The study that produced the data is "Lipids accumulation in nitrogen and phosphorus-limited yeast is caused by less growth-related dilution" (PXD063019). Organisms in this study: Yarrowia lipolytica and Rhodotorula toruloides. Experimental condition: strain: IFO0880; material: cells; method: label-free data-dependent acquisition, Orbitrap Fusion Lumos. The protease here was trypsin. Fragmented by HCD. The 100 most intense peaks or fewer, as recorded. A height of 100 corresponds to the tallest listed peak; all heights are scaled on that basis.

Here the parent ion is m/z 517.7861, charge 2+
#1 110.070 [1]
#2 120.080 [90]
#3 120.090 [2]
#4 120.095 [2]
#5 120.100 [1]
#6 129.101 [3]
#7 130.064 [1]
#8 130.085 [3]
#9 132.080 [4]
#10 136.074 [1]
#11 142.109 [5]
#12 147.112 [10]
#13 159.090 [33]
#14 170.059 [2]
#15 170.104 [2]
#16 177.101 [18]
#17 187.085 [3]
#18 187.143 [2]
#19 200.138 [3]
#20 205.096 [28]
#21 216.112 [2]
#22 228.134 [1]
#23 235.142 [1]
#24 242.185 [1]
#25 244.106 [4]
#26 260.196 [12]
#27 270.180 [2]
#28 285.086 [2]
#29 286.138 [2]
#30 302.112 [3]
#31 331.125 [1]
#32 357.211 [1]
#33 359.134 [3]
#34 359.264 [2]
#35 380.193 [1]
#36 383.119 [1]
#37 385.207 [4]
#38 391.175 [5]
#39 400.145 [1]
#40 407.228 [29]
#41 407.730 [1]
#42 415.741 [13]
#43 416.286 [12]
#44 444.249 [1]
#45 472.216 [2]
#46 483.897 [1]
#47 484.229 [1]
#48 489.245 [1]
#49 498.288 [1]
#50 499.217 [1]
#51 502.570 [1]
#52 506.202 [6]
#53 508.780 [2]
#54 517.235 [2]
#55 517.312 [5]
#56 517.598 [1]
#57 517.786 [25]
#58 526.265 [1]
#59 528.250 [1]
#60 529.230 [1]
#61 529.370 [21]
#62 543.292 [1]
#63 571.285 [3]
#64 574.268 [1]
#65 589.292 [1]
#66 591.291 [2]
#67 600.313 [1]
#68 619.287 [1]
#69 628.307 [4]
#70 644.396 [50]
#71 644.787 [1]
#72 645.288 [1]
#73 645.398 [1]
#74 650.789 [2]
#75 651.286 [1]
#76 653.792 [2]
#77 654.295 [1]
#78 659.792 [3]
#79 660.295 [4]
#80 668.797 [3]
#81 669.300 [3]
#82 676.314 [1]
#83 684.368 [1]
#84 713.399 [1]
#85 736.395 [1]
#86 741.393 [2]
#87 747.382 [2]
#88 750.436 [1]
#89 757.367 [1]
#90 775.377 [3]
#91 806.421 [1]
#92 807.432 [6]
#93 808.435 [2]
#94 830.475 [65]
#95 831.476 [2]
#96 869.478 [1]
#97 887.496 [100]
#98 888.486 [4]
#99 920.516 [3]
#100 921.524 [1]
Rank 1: FGWDLGVIK
Assignment confidence: confident, 99%
Mods: none
Theoretical neutral mass: 1033.5597 Da
Share of listed intensity explained: 84%
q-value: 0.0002
Residues whose order the peaks leave open: none
Assignments: y_8 = 887.496 | Imm-F = 120.080 | y_7 = 830.475 | y_6 = 644.396 | Imm-W = 159.090 | y_7-NH3²⁺ = 407.228 | b_2 = 205.096 | p²⁺ = 517.786 | y_5 = 529.370 | a_2 = 177.101 | y_7²⁺ = 415.741 | y_4 = 416.286 | y_2 = 260.196 | y_1 = 147.112 | b_4 = 506.202 | b_3 = 391.175 | int(DLGV) = 385.207 | int(GW) = 244.106 | y_1-NH3 = 130.085 | b_7 = 775.377 | y_1-H2O = 129.101 | b_2-H2O = 187.085 | int(GWD) = 359.134 | int(WD) = 302.112 | y_3 = 359.264 | p-H2O²⁺ = 508.780 | int(GWDL) = 472.216 | a_5 = 591.291 | a_7 = 747.382 | int(LGV) = 270.180 | int(GW-CO) = 216.112 | y_7 iso1 = 831.476 | int(DLG) = 286.138 | b_5 = 619.287 | y_6 iso1 = 645.398 | y_8²⁺ = 444.249 | b_6 = 676.314 | y_2-H2O = 242.185 | y_7-NH3²⁺ iso1 = 407.730 | y_8-H2O = 869.478 | b_7-H2O = 757.367